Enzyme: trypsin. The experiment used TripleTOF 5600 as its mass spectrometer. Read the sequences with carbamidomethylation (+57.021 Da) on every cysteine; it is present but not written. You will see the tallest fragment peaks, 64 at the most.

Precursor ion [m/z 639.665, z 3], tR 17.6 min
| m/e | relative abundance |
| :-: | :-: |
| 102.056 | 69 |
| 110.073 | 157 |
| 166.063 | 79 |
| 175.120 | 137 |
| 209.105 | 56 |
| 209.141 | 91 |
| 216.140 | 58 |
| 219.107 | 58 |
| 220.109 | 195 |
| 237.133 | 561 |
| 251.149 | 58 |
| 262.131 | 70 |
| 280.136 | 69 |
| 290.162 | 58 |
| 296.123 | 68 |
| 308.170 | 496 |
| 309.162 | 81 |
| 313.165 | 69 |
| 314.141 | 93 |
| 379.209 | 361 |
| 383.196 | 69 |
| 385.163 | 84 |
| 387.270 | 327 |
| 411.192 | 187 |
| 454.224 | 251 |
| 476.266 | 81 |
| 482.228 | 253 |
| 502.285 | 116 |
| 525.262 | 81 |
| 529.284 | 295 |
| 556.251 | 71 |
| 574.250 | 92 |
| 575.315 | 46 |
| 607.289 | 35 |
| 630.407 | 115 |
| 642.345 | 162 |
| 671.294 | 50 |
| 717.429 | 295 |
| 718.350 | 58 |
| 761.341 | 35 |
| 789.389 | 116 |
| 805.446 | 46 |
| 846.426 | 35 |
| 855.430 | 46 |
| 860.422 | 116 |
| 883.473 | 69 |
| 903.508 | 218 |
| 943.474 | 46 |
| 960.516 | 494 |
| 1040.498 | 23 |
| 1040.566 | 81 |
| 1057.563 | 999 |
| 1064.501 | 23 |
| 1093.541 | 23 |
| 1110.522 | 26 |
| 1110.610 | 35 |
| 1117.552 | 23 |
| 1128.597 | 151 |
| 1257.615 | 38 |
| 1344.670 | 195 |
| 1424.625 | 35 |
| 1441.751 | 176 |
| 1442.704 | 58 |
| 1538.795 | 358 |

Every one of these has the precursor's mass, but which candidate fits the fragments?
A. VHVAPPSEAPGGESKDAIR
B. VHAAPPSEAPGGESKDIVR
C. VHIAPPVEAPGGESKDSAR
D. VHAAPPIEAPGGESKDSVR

B; VHAAPPSEAPGGESKDIVR.

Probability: 99%
Annotated peaks:
m/z 1057.563: y10+
m/z 237.133: b2+
m/z 308.170: b3+
m/z 960.516: y9+
m/z 379.209: b4+
m/z 1538.795: y15+
m/z 387.270: y3+
m/z 529.284: y10++
m/z 717.429: y6+
m/z 482.228: internal PPSEA
m/z 1344.670: y13+
m/z 1441.751: y14+
m/z 642.345: b7-H2O+
m/z 110.073: imm H
m/z 1128.597: y11+
m/z 175.120: y1+
m/z 789.389: b8+
m/z 860.422: b9+
m/z 209.141: a2+
m/z 476.266: b5+
m/z 102.056: imm E
m/z 290.162: b3-H2O+
m/z 209.105: internal HA
m/z 943.474: y9-NH3+
m/z 1110.610: y11-H2O+